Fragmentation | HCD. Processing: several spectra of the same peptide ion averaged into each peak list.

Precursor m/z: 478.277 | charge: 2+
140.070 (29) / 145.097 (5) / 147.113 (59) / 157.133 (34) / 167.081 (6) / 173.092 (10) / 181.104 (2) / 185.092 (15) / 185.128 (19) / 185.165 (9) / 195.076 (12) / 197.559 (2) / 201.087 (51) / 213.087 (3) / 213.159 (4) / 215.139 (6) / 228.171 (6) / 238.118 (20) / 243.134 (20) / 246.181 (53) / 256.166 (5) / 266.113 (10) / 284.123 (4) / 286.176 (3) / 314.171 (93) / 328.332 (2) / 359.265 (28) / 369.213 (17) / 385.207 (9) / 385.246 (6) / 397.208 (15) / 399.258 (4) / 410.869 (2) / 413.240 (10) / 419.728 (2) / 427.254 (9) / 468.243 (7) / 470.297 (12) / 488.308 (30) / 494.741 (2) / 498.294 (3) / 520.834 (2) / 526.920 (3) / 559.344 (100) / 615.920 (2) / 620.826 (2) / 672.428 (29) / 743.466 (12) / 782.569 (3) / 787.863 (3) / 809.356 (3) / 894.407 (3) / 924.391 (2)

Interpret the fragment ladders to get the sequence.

A neutral mass of 954.539 Da follows from the precursor at m/z 478.277 with charge 2+.

y series, C-terminal end first, starting from the mass of water plus a proton (19.018):
y1 147.113: +128.095 = K
y2 246.181: +99.068 = V
y3 359.265: +113.084 = L/I
y4 488.308: +129.043 = E
y5 559.344: +71.036 = A
y6 672.428: +113.084 = L/I
y7 743.466: +71.038 = A
Step from the final y ion to the whole peptide (MH+): 212.08 = tentatively D + P, order unknown

b ladder (N-terminus first), start = proton (1.007):
b2 213.087: +212.080 = tentatively D + P, order unknown
b3 284.123: +71.036 = A
b4 397.208: +113.085 = L/I
b5 468.243: +71.035 = A

What the steps support is [212.080]ALAELVK; they leave the rest open. Mass does not tell L from I, so L stands for either.

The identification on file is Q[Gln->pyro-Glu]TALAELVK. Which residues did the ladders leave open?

- Q[Gln->pyro-Glu]T: calculated 212.080, observed 212.080
Whole peptide: calculated 954.539 Da, measured 954.539.

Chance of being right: 0.99
Marked peaks: 145.097 = internal TA-CO, 147.113 = y1, 157.133 = internal AL-CO, 173.092 = internal TA, 185.092 = a2, 185.128 = internal AL, 185.165 = internal LV-CO, 195.076 = b2-H2O, 201.087 = internal AE, 213.087 = b2, 213.159 = internal LV, 215.139 = internal EL-CO, 228.171 = y2-H2O, 243.134 = internal EL, 246.181 = y2, 256.166 = internal ALA, 266.113 = b3-H2O, 284.123 = b3, 286.176 = internal TAL, 314.171 = internal LAE, 359.265 = y3, 369.213 = a4, 385.207 = internal ALAE, 397.208 = b4, 413.240 = internal AELV, 427.254 = internal LAEL, 468.243 = b5, 470.297 = y4-H2O, 488.308 = y4, 559.344 = y5, 672.428 = y6, 743.466 = y7